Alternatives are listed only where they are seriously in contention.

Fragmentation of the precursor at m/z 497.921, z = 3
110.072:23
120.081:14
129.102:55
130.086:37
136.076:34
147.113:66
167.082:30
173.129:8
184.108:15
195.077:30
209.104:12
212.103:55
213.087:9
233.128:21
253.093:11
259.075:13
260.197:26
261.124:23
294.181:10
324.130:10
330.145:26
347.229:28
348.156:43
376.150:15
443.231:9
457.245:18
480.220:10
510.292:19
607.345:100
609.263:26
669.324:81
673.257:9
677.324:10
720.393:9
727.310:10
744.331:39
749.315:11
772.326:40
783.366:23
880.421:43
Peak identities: 147.113 = y(1) | 260.197 = y(2) | 347.229 = y(3) | 510.292 = y(4) | 607.345 = y(5) | 480.220 = b(5) | 609.263 = b(6) | 772.326 = b(7) | 130.086 = y(1)-NH3 | 129.102 = a(2) | 744.331 = a(7) | 209.104 = internal AH | 233.128 = internal PY-CO | 253.093 = internal HD | 261.124 = internal PY | 324.130 = internal AHD | 330.145 = internal PYS-H2O | 348.156 = internal PYS | 110.072 = H immonium | 136.076 = Y immonium
Shortlist:
1. GVAHDEYIPYSIK 99%
Modifications: none
Backbone bonds with an ion: 8 of 12
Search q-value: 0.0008
Neutral mass: 1490.741 Da

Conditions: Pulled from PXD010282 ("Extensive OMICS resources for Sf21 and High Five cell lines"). Species listed for the study: Spodoptera frugiperda and Trichoplusia ni. Experimental condition: strain: Sf21; material: cells; extract: tryptic peptides, high pH reversed-phase prefractionated; method: MaxQuant Andromeda peak list, HCD FTMS. The peptides result from digestion with trypsin. These are deconvoluted peaks, so an ion of higher charge, the precursor included, can appear at its 1+ m/z.